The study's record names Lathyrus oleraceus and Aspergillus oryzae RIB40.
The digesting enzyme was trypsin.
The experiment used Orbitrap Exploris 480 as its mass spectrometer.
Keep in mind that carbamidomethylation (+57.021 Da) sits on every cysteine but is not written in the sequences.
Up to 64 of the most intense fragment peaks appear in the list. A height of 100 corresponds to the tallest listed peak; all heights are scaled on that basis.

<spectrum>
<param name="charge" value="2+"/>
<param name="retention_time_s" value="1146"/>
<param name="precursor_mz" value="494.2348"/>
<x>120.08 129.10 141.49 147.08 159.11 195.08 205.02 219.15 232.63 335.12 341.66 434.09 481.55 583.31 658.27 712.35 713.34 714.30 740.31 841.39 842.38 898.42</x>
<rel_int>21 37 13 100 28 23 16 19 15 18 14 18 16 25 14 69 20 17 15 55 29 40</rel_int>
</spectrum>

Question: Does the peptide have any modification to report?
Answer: No reportable modification.

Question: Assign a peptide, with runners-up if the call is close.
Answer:
- KPLEDEEGA - 99%

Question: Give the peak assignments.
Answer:
y2 147.08
b5 583.31
b6 712.35
b7 841.39
b8 898.42

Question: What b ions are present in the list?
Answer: b5, b6, b7 and b8.

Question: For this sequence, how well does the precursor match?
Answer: The calculated m/z is 494.2351, so the error is -0.6 ppm.

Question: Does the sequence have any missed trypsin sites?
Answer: No site was missed.

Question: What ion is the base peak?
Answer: m/z 147.08 is due to y2, that is, the last 2 residues (GA), charge 1+.